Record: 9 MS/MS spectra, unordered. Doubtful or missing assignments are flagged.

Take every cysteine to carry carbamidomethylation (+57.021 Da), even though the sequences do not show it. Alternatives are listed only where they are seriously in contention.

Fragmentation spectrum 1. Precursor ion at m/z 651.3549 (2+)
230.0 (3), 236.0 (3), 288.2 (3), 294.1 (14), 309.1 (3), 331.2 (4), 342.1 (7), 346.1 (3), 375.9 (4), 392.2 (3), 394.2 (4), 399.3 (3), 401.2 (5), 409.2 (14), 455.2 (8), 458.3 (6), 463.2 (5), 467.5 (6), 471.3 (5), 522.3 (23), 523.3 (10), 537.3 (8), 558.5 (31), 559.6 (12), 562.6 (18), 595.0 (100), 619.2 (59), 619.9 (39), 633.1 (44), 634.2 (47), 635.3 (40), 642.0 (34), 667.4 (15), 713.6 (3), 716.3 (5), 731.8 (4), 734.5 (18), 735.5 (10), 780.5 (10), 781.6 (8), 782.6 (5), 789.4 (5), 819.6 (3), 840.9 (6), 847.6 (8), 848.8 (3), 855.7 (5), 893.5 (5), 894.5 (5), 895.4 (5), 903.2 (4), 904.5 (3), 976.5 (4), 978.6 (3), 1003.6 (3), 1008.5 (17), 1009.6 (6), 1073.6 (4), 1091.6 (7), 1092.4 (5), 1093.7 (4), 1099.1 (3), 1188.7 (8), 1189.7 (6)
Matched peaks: y2 = 294.1 | y3-NH3 = 392.2 | y3 = 409.2 | b4 = 455.2 | y4 = 522.3 | y4 13C = 523.3 | y10(2+) = 595.0 | y5 = 635.3 | precursor-H2O(2+) = 642.0 | b6 = 667.4 | y6 = 734.5 | y6 13C = 735.5 | b7 = 780.5 | y7 = 847.6 | y7 13C = 848.8 | b8 = 893.5 | y8 = 976.5 | b9 = 1008.5 | b9 13C = 1009.6 | y9-H2O = 1073.6 | y9 = 1091.6 | y10 = 1188.7 | y10 13C = 1189.7
Possible sequences: {"IPDQ(+0.98)LVILDM(+15.99)K": "99%"}
Modified residues: deamidation on Q4 and oxidation on M10 | Molecular formula: C58H100N12O19S | Precursor error: +0.3 ppm | Order not shown by the fragments: M10-K11

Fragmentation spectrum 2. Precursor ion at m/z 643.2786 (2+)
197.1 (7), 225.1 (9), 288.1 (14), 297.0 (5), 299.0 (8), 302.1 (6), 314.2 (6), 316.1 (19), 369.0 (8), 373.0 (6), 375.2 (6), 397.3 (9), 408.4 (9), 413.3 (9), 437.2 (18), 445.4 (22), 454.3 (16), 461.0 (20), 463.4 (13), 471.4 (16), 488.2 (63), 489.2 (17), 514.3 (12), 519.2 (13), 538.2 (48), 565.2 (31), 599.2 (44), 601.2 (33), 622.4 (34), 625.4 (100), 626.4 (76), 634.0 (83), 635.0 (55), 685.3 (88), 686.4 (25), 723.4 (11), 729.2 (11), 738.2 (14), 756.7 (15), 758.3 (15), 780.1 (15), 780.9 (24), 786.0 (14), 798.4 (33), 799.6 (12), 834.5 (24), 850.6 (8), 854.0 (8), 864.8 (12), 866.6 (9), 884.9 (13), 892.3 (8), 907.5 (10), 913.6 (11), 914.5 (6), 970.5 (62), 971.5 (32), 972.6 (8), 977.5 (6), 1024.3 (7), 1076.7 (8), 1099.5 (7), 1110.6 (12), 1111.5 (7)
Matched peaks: a2 = 288.1 | b2 = 316.1 | b3 = 373.0 | y3 = 437.2 | b4 = 488.2 | b4 13C = 489.2 | y4 = 538.2 | b5 = 601.2 | precursor-H2O(2+) = 634.0 | y5 = 685.3 | y5 13C = 686.4 | y6 = 798.4 | y6 13C = 799.6 | y8 = 970.5 | y8 13C = 971.5 | y9 = 1099.5 | b9 = 1111.5
Possible sequences: {"(+26.02)-CEGDIFTFDR": "90%"}
Modified residues: an acetaldehyde adduct on the N-terminus | Precursor error: -1.4 ppm | Order not shown by the fragments: F8-D9

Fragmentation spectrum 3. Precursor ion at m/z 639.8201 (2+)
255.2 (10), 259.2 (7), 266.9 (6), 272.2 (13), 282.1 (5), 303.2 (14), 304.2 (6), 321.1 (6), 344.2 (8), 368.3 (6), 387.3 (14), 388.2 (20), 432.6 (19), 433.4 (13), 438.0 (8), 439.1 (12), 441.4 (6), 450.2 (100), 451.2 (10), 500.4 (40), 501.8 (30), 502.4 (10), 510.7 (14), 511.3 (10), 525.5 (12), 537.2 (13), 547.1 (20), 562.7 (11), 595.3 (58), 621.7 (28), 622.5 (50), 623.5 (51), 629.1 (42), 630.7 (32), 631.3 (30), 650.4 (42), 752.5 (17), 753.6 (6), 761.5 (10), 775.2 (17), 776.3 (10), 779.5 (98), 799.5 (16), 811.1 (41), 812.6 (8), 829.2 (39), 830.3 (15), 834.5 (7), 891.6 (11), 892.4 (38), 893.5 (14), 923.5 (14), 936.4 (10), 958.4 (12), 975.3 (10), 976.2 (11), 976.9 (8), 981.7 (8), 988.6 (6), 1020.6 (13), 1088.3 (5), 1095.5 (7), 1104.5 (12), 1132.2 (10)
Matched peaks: none made
Possible sequences: no peptide assigned

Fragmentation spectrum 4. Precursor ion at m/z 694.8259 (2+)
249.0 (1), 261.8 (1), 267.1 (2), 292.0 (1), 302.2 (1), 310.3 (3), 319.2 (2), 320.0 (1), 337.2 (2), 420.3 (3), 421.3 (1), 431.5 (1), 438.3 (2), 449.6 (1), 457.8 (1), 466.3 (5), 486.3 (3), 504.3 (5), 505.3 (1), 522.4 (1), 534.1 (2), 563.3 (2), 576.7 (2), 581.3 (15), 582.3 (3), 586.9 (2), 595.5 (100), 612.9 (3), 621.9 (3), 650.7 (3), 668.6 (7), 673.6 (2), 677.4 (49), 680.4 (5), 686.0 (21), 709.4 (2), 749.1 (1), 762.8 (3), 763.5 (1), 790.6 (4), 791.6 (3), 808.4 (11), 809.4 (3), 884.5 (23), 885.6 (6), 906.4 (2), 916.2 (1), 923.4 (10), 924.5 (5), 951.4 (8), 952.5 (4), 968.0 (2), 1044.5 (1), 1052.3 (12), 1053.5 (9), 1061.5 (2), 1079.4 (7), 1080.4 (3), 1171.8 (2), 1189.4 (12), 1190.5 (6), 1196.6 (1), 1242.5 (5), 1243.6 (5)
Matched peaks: y2 = 310.3 | y3-H2O = 420.3 | b4 = 466.3 | y4 or b5 = 581.3 | y9(2+) = 595.5 | y5 = 680.4 | precursor-H2O(2+) = 686.0 | b6 = 709.4 | y6 or b7 = 808.4 | y7 = 923.4 | y7 13C = 924.5 | b8 = 951.4 | b8 13C = 952.5 | y8 = 1052.3 | y8 13C = 1053.5 | b9 = 1079.4 | b9 13C = 1080.4 | y9 = 1189.4 | y9 13C = 1190.5 | b10 = 1242.5 | b10 13C = 1243.6
Possible sequences: {"AQHEDQVE(+14.02)QYK": "90%"}
Modified residues: methylation on E8 | Molecular formula: C59H89N17O22 | Precursor error: +0.3 ppm | Order not shown by the fragments: A1-Q2, D5-Q6, V7-E8

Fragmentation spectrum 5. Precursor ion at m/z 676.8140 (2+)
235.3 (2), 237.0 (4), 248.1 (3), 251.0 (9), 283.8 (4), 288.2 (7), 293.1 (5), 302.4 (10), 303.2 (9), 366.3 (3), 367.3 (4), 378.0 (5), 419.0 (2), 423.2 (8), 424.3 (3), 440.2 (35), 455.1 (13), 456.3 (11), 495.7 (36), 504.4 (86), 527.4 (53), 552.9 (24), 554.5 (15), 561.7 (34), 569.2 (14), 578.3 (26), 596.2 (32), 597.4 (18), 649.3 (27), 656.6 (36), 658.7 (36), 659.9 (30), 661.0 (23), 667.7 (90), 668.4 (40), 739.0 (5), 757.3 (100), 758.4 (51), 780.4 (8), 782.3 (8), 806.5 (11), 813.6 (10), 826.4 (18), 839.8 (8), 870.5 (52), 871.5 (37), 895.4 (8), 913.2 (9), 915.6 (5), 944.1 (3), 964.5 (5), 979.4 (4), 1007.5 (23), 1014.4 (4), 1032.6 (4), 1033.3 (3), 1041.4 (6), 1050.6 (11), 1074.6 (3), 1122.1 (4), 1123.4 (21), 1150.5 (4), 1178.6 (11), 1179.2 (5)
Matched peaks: y2 = 303.2 | y3-NH3 = 423.2 | y3-NH3 13C = 424.3 | y3 = 440.2 | y8(2+) = 504.4 | y4 = 527.4 | y9-H2O(2+) = 552.9 | y9(2+) = 561.7 | b5-H2O = 578.3 | b5 = 596.2 | precursor-H2O(2+) = 667.7 | y6 = 757.3 | y6 13C = 758.4 | b7 = 826.4 | y7 = 870.5 | y7 13C = 871.5 | b8-H2O = 895.4 | y8 = 1007.5 | b9-H2O = 1032.6 | a10 = 1150.5 | b10 = 1178.6
Possible sequences: {"SE(+14.02)DHLTESHQR": "85%"}
Modified residues: methylation on E2 | Molecular formula: C54H85N19O22 | Precursor error: +1.3 ppm | Order not shown by the fragments: S1-E2, T6-E7

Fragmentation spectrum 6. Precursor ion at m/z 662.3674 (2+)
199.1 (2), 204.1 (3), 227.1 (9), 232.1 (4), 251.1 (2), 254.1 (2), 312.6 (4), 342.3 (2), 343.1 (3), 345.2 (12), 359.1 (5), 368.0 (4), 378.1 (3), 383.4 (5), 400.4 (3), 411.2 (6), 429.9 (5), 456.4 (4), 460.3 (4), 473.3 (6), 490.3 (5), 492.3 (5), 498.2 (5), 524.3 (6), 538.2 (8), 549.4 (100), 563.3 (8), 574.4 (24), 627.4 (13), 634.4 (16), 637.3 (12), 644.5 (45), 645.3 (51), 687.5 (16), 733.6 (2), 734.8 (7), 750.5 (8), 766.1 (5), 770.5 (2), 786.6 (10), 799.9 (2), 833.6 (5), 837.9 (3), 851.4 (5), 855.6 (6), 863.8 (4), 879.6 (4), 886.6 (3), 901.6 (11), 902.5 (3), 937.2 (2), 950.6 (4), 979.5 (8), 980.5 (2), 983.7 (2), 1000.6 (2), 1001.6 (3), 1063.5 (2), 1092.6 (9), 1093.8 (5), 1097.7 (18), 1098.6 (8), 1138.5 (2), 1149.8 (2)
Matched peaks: a2 = 199.1 | b2 = 227.1 | y2 = 232.1 | y3 = 345.2 | y4-NH3 = 456.4 | y4 = 473.3 | b5 = 538.2 | y10(2+) = 549.4 | y5 = 574.4 | b6 = 637.3 | y6 = 687.5 | b7 = 750.5 | y7 = 786.6 | b8-H2O = 833.6 | b8 = 851.4 | y8 = 901.6 | y8 13C = 902.5 | b9 = 979.5 | b9 13C = 980.5 | y9 = 1000.6 | b10 = 1092.6 | b10 13C = 1093.8 | y10 = 1097.7 | y10 13C = 1098.6 | b11 = 1149.8
Possible sequences: {"(+26.02)-EAPVDVLTQIGR": "90%"}
Modified residues: an acetaldehyde adduct on the N-terminus | Precursor error: +0.6 ppm | Order not shown by the fragments: E1-A2

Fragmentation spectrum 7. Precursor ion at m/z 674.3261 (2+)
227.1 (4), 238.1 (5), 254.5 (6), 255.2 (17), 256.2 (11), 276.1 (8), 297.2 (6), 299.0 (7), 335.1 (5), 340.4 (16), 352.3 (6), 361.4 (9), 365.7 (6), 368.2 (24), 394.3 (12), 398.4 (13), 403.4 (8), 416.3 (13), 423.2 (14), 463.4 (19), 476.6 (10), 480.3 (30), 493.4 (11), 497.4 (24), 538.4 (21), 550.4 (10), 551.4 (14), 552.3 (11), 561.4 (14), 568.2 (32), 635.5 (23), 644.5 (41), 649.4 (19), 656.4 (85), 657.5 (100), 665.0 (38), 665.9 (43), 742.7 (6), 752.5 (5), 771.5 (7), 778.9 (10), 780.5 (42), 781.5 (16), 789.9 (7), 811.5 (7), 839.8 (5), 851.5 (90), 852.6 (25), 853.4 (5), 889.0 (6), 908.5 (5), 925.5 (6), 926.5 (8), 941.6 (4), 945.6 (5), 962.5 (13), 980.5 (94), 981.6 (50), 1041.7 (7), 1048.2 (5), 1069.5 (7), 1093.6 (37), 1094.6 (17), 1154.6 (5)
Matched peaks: a2 = 227.1 | b2-NH3 = 238.1 | b2 = 255.2 | y2 = 276.1 | b3 = 368.2 | y3 = 423.2 | b4-NH3 = 480.3 | b4 = 497.4 | y4 = 538.4 | b5-H2O = 550.4 | b5-NH3 = 551.4 | b5 = 568.2 | y5-H2O = 649.4 | precursor-H2O(2+) = 665.0 | y6 = 780.5 | y6 13C = 781.5 | y7 = 851.5 | y7 13C = 852.6 | b8-NH3 = 908.5 | b8 = 925.5 | y8-H2O = 962.5 | y8 = 980.5 | y8 13C = 981.6 | y9 = 1093.6 | y9 13C = 1094.6
Possible sequences: {"(+26.02)-NNLEALEDFEK": "50%"}

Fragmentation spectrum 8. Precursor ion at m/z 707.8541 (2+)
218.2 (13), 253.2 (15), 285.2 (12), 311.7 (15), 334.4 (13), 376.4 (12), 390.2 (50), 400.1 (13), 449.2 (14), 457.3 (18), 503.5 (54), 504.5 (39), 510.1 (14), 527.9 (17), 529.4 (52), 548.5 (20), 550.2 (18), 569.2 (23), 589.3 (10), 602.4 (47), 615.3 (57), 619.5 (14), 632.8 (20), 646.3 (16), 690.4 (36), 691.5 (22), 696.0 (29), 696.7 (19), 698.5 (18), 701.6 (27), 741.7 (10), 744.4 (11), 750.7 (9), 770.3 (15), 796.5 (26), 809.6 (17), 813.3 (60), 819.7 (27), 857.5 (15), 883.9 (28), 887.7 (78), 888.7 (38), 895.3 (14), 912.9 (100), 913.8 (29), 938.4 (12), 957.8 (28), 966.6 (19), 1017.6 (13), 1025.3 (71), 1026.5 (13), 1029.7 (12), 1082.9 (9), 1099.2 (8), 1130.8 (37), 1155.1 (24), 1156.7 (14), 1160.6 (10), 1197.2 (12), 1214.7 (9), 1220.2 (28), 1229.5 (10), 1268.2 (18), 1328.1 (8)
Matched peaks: y2 = 218.2 | b2 = 285.2 | y4 = 390.2 | y5 = 503.5 | y6 = 602.4 | y7 = 701.6 | b6 = 813.3 | y8 = 887.7 | y8 13C = 888.7 | b9 = 1082.9 | y10 = 1130.8
Possible sequences: {"(+26.02)-EEGWWVVIGDAK": "80%"}

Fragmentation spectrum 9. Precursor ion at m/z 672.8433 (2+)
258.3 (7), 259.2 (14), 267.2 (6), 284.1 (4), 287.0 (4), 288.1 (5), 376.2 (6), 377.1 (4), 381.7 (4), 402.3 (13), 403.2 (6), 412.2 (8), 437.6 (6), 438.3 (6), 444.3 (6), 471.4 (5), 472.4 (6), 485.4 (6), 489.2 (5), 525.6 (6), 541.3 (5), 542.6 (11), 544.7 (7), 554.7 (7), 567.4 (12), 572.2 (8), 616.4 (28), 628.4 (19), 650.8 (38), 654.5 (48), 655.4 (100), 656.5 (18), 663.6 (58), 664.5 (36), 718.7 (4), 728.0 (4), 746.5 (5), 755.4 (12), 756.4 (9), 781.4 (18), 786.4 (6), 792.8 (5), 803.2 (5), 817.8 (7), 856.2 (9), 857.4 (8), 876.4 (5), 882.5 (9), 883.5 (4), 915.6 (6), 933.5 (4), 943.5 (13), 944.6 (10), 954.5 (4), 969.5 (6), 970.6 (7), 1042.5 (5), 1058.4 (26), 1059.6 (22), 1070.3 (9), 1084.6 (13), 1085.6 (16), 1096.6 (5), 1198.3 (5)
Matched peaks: a2 = 259.2 | b2 = 287.0 | b3 = 402.3 | y3 = 412.2 | b4-H2O = 471.4 | b4 = 489.2 | y4 = 541.3 | b5-H2O = 572.2 | y5 = 654.5 | precursor-H2O(2+) = 663.6 | y6 = 755.4 | b7-H2O = 786.4 | y7 = 856.2 | b8 = 933.5 | y8 = 943.5 | y8 13C = 944.6 | a9 = 1042.5 | y9 = 1058.4 | y9 13C = 1059.6 | b9 = 1070.3
Possible sequences: {"(+26.02)-LFDSTTLEHQK": "40%"}

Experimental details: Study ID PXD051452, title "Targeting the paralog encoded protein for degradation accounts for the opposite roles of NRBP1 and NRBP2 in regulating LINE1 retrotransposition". The sample originates from Homo sapiens. Proteins were digested with trypsin. Low-resolution MS/MS; allow 0.5 m/z on fragment masses.